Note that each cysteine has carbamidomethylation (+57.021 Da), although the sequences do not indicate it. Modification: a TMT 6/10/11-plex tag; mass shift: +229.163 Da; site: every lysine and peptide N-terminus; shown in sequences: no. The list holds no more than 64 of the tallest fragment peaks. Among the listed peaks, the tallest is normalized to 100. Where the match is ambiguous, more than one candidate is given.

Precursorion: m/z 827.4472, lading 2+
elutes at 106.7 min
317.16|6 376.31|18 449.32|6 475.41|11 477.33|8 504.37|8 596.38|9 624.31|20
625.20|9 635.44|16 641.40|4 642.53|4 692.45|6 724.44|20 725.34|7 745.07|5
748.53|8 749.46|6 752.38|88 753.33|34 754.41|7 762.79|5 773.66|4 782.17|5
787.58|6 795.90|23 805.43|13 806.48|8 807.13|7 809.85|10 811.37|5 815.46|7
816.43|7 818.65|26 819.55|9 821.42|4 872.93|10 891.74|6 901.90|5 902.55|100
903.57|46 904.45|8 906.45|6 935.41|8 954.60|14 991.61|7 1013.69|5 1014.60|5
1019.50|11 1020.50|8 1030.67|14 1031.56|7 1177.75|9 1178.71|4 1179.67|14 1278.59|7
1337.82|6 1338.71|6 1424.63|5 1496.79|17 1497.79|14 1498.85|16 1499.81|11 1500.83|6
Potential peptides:
1) SCFQPGLCVK (prob. 99%)
Calculated monoisotopic mass: 1652.8784 Da
Mass error: +0.9 ppm
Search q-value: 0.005
Measured neutral mass: 1652.880 Da
Peptide ends: one end was not made by the enzyme
Stretches of unproven order: none
What each peak is: b1 317.16 | y1 376.31 | a2 449.32 | y2 475.41 | b2 477.33 | a3 596.38 | b3 624.31 | b3 isotope 625.20 | y3 635.44 | a4 724.44 | y4 748.53 | b4 752.38 | b4 isotope 753.33 | y5-18 787.58 | y5 805.43 | y5 isotope 806.48 | parent-18^2+ 818.65 | a5 821.42 | y6 902.55 | y6 isotope 903.57 | b6 906.45 | a7 991.61 | y7-17 1013.69 | b7 1019.50 | b7 isotope 1020.50 | y7 1030.67 | y7 isotope 1031.56 | y8 1177.75 | y8 isotope 1178.71 | b8 1179.67 | b9 1278.59 | y9 1337.82

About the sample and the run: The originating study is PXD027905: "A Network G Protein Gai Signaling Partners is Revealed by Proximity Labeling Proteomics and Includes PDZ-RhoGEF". The origin of the sample is Homo sapiens. The protein sample was treated with trypsin for digestion. Note that the data were acquired on Orbitrap Fusion with CID fragmentation. Fragment tolerance: 0.5 m/z.